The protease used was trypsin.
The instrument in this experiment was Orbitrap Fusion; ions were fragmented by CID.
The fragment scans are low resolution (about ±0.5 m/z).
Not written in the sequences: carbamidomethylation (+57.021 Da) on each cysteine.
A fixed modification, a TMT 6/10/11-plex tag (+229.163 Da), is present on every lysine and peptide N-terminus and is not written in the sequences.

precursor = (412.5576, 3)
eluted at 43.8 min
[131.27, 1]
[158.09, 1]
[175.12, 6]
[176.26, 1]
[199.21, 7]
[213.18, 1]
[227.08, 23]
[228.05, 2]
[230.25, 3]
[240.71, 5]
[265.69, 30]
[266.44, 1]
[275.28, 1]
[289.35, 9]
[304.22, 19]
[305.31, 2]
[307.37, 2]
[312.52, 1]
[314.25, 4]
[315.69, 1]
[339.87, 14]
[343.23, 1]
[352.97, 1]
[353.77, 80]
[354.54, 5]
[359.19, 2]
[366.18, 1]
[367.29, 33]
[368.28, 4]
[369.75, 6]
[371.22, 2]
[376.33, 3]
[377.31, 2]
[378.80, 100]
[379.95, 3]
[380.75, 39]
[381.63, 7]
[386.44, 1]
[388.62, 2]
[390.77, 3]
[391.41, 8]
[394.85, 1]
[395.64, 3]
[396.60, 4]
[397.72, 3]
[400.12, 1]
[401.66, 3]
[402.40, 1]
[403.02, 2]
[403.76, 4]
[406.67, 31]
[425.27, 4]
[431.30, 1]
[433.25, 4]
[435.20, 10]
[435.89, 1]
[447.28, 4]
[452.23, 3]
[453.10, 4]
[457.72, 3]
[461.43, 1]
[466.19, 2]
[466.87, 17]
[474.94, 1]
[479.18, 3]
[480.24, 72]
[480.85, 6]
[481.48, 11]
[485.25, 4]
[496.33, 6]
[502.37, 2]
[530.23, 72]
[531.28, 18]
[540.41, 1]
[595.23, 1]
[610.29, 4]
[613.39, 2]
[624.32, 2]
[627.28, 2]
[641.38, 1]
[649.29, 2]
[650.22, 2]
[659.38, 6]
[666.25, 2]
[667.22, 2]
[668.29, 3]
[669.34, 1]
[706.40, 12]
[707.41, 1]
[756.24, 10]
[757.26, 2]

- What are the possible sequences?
  HLPEPEER (99%)

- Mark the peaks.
  175.12: y1
265.69: y4++
289.35: b3++
304.22: y2
353.77: b4++
367.29: b1
368.28: b1 iso1
378.80: y6++
406.67: p-H2O+++
433.25: y3
435.20: y7++
452.23: a2
466.87: b6++
480.24: b2
530.23: y4
659.38: y5
706.40: b4
707.41: b4 iso1
756.24: y6
757.26: y6 iso1

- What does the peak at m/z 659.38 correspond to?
  The ion observed at m/z 659.38 is y5. It represents the last 5 residues (EPEER), charge 1+.

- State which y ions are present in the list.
  y1, y2, y3, y4, y5, y6 and y7.

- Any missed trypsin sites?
  Zero missed sites.

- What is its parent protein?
  Protein kinase domain-containing protein (PAPYR_4593, A0ABQ8UM41), residues 486 to 493 (other genes whose proteins hold it: 2).